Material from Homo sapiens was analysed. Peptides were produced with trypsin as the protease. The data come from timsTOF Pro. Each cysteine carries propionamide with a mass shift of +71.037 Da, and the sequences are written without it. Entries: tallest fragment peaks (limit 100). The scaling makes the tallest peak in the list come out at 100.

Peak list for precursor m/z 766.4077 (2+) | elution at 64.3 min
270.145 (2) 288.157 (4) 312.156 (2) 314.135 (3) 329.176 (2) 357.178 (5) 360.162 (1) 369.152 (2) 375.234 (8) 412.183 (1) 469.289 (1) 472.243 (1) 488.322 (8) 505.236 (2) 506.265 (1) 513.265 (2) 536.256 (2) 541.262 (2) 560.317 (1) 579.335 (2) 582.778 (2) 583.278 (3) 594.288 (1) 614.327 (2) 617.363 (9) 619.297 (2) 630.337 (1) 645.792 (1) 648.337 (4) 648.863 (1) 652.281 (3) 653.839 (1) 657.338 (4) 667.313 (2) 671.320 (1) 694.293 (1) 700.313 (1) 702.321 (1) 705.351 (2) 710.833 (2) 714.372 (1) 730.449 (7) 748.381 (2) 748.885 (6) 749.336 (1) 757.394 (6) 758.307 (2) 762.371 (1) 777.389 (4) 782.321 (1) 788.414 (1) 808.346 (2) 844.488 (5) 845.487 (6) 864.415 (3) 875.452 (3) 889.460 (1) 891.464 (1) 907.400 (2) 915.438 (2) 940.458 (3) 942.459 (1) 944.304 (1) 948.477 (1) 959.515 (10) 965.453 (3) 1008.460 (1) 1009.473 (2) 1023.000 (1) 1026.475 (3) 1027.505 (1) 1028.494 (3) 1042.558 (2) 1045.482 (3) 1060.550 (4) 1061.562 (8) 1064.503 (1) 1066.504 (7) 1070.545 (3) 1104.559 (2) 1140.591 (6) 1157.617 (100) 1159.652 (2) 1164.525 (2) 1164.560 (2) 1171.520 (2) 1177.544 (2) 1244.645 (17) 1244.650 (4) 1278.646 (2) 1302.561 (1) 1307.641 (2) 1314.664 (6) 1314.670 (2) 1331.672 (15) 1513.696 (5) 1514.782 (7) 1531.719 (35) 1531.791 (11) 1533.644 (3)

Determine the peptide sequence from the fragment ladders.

Given a precursor m/z of 766.4077 and a charge of 2+, the neutral mass equals 1530.801 Da.

With water plus a proton (19.018) as the starting point, the y ladder from the C-terminus reads:
y ion 375.234: +356.216 = a gap, left open
y ion 488.322: +113.088 = L/I
y ion 617.363: +129.041 = E
y ion 730.449: +113.086 = L/I
y ion 844.488: +114.039 = N
y ion 959.515: +115.027 = D
y ion 1060.550: +101.035 = T
y ion 1157.617: +97.067 = P
y ion 1244.650: +87.033 = S
y ion 1331.672: +87.022 = S
Beyond the last y ion, up to the whole peptide (MH+): 200.14 = a gap, left open

b series, N-terminal residue first, counted from a proton (1.007):
b ion 288.157: +287.150 = possibly C(+71.04) + L/I, or M + R (order not shown)
b ion 472.243: +184.086 = possibly P + S (order not shown)
b ion 915.438: +443.195 = a gap, left open

From these steps alone: <200.14>SSPTDNLEL<356.216>. Any L could be I.

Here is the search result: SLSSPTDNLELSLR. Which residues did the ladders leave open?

The gap of 200.14 is SL, calculated 200.116.
The gap of 356.216 is SLR, calculated 356.217.
The whole peptide comes to 1530.789 Da, against 1530.801 measured.

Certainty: 0.99
Interpreted peaks: {"375.234": "y(3)", "488.322": "y(4)", "617.363": "y(5)", "730.449": "y(6)", "844.488": "y(7)", "959.515": "y(8)", "1060.550": "y(9)", "1157.617": "y(10)", "1244.650": "y(11)", "1331.672": "y(12)", "288.157": "b(3)", "472.243": "b(5)", "915.438": "b(9)", "1042.558": "y(9)-H2O", "1140.591": "y(10)-NH3", "1314.664": "y(12)-NH3", "657.338": "y(12)-H2O²⁺", "714.372": "y(13)-NH3²⁺", "270.145": "b(3)-H2O", "357.178": "b(4)-H2O", "1026.475": "b(10)-H2O", "757.394": "precursor-H2O²⁺", "1531.791": "precursor", "314.135": "internal PTD", "541.262": "internal PTDNL"}